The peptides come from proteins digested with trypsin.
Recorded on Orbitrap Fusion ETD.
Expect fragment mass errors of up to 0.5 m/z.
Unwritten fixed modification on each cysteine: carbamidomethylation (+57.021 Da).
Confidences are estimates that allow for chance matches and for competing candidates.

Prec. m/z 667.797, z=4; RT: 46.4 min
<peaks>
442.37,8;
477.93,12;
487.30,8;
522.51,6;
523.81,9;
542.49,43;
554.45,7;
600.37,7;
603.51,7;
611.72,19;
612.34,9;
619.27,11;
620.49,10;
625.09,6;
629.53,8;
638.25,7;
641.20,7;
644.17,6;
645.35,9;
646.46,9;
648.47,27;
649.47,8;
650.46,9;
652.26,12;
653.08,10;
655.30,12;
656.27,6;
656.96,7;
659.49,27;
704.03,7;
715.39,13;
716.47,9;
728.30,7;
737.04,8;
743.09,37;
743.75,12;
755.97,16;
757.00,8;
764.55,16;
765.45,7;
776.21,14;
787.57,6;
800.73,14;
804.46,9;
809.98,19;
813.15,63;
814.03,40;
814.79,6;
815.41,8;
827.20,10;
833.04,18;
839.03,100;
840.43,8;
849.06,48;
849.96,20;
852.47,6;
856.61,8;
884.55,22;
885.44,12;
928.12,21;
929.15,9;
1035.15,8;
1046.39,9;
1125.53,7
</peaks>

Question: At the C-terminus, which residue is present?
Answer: Arginine, R.

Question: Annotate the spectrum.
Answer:
* 755.97 = y12++
* 813.15 = y13++
* 542.49 = y13+++
* 849.06 = y14++
* 884.55 = y15++
* 928.12 = y16++
* 833.04 = y6-NH3+

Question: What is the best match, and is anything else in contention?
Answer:
1. TASNIIDVSAADSQGMEQHEYMDR, 0.99

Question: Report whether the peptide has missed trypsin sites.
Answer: The peptide contains none.